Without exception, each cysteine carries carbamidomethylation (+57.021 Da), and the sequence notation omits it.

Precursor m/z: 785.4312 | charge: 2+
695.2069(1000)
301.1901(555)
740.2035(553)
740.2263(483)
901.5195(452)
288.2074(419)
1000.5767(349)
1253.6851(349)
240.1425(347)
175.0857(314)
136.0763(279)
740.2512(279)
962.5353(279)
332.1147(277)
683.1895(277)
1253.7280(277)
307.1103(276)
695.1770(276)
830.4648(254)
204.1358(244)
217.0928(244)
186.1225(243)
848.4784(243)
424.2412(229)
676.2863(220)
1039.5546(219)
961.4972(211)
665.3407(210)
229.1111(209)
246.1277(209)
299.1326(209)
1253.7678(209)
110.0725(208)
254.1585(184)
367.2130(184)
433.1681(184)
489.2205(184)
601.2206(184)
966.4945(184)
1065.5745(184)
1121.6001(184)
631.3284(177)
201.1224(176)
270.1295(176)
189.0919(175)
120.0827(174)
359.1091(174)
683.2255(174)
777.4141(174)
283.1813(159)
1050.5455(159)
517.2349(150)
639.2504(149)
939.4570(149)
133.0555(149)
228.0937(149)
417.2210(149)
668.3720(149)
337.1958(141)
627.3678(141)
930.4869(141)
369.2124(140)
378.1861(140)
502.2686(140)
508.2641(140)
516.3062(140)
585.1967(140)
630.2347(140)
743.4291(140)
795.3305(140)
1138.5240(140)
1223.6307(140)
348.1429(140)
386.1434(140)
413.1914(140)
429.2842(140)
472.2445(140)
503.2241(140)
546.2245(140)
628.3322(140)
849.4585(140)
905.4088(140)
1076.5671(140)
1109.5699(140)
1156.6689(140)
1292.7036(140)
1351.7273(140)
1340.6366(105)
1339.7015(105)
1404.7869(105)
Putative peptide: STQPGVVASQVLDLR (prob. 0.90)
Modifications: none; Chemical formula: C67H116N20O23; Calculated mass: 1568.8522 Da; Mass error: -2.8 ppm; Explained intensity: 13%; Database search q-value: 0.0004; Protein match: Serine/threonine-protein kinase MRCK beta (Cdc42bpb, Q7TT50); Protein positions: 1137-1151; Precursor neutral mass: 1568.848 Da; Stretches of unproven order: S1-Q3, G5-V6, Q10-V11, L12-D13, L14-R15
Annotated peaks:
  288.2074 y2
  299.1326 b3-H2O
  516.3062 y4
  627.3678 y12^2+
  743.4291 y6
  830.4648 y7
  901.5195 y8
  1000.5767 y9
  1156.6689 y11
  1253.7280 y12

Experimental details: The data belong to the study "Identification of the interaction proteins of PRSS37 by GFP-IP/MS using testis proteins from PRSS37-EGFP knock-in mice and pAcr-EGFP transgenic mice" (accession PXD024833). Source organism: Mus musculus. Conditions of this sample: material: testis; genotype: pAcr-EGFP transgenic; extract: anti-GFP immunoprecipitation. Peptides were generated by digestion with trypsin. Spectra from TripleTOF 5600.